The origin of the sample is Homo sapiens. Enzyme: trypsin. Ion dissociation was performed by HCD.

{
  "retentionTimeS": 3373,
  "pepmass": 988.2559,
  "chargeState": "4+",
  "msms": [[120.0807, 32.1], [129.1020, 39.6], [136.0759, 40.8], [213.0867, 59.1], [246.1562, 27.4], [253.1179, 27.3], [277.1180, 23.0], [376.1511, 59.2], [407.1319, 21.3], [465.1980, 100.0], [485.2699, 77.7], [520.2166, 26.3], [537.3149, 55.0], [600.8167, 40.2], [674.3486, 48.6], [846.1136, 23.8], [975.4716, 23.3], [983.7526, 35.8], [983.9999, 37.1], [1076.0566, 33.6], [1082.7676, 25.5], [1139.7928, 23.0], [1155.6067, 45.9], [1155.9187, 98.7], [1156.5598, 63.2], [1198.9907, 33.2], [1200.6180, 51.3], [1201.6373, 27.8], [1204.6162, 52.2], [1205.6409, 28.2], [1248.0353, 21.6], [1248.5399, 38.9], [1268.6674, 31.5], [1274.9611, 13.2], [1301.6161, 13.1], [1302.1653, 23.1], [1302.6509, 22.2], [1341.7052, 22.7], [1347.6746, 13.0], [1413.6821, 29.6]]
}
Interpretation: KGEGLPNFDNNNIKGSLIITFDVDFPKEQLTEEAR via the M+1 peak
Confidence: tentative
Precursor neutral mass: 3948.994 Da (M+1 peak)
Annotated peaks: 246.1562 [y2], 975.4716 [y8], 1200.6180 [y10], 600.8167 [y10²⁺], 1347.6746 [y11], 674.3486 [y11²⁺], 1076.0566 [y18²⁺], 1204.6162 [y21²⁺], 1268.6674 [y22²⁺], 846.1136 [y22³⁺], 485.2699 [b5], 1413.6821 [b13], 983.7526 [p-NH3⁴⁺], 120.0807 [immonium F], 983.9999 [p-NH3⁴⁺+i]